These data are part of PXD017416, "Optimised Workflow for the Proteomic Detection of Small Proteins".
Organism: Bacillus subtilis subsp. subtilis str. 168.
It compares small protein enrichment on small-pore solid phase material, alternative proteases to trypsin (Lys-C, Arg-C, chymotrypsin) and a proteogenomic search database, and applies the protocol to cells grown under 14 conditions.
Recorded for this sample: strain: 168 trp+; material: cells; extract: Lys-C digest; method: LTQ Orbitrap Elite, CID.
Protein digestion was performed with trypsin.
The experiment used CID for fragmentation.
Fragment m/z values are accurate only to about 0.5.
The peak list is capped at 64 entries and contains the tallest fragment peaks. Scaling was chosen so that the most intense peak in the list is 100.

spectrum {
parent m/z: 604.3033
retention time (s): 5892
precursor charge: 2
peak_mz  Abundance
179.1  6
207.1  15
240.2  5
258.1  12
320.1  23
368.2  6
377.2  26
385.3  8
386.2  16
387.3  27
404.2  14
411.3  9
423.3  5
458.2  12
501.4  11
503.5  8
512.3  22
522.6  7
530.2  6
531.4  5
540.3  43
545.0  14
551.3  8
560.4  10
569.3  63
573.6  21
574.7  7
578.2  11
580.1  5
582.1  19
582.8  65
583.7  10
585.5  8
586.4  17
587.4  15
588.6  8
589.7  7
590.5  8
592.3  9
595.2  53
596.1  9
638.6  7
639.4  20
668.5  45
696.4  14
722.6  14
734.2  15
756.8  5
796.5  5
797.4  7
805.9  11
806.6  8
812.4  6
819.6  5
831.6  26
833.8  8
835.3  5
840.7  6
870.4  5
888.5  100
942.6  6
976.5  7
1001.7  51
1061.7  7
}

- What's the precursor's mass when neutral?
  1206.592 Da, which is the difference m/z − 1.00728 multiplied by 2.

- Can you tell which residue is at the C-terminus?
  Residue: lysine (K).

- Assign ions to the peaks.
  411.3 y3 +YTK
512.3 y4 +T
569.3 y5 +G
668.5 y6 +V
831.6 y7 +Y
888.5 y8 +G
1001.7 y9 +I
501.4 y9^2
207.1 b1 +[Carbamyl]-Y
320.1 b2 +I
377.2 b3 +G
540.3 b4 +Y
639.4 b5 +V
696.4 b6 +G
797.4 b7 +T
1061.7 b9 +YT
551.3 y5-18
870.4 y8-18
942.6 b8-18
179.1 a1
595.2 parent-18^2

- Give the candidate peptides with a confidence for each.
  [Carbamyl]-YIGYVGTYTK - 90%